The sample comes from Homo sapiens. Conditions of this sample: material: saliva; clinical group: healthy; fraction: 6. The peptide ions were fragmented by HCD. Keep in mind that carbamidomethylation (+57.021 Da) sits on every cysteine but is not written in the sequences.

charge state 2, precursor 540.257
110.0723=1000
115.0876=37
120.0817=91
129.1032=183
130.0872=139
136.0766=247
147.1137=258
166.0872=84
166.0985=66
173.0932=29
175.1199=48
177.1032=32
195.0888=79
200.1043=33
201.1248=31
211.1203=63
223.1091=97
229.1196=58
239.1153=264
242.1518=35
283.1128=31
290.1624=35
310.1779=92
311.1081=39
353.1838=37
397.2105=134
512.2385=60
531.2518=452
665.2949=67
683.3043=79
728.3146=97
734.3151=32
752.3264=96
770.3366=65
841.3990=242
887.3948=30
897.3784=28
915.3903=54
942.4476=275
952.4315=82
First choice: HTLSEDSYK
Est. probability: 0.99
Other possibilities: none
Modifications: none; Calculated mass: 1078.4931 Da; Protein match: 14-3-3 protein sigma (SFN, P31947); Species: Homo sapiens; Residues whose order the peaks leave open: S4-E5
Peak labels:
147.11 y1
310.18 y2
397.21 y3
512.24 y4
728.31 y6
841.40 y7
942.45 y8
239.12 b2
683.30 b6
770.34 b7
129.10 y1-H2O
130.09 y1-NH3
665.29 b6-H2O
752.33 b7-H2O
915.39 b8-H2O
211.12 a2
531.25 precursor-H2O++
201.12 int(LS)
110.07 Imm-H
136.08 Imm-Y